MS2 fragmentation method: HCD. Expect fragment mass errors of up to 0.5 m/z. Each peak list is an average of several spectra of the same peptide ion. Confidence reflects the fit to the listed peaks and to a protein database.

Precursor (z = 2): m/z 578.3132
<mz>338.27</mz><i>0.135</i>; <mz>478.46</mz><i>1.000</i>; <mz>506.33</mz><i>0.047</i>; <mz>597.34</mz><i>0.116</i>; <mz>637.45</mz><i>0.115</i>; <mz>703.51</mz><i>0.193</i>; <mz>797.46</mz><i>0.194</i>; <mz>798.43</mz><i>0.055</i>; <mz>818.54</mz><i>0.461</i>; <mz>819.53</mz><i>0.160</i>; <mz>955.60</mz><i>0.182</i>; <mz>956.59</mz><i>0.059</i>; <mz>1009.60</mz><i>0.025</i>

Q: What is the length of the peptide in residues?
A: 10 residues.

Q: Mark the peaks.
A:
mz,ion
478.46,y8²⁺
818.54,y7
797.46,b7
703.51,y6
955.60,y8
819.53,y7+i
338.27,b3
637.45,b6
956.59,y8+i
798.43,b7+i
506.33,b5-H2O
1009.60,b9

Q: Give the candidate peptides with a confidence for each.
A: {"SLHDALC(cam)IVK": 0.99}

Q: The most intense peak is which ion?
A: Peak m/z 478.46 -> y8²⁺: the last 8 residues (HDALCIVK), charge 2+.

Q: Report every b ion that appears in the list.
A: b3, b6, b7 and b9.

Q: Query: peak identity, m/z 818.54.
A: m/z 818.54 represents y7, namely the last 7 residues (DALCIVK), charge 1+.

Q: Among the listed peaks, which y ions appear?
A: y6, y7 and y8.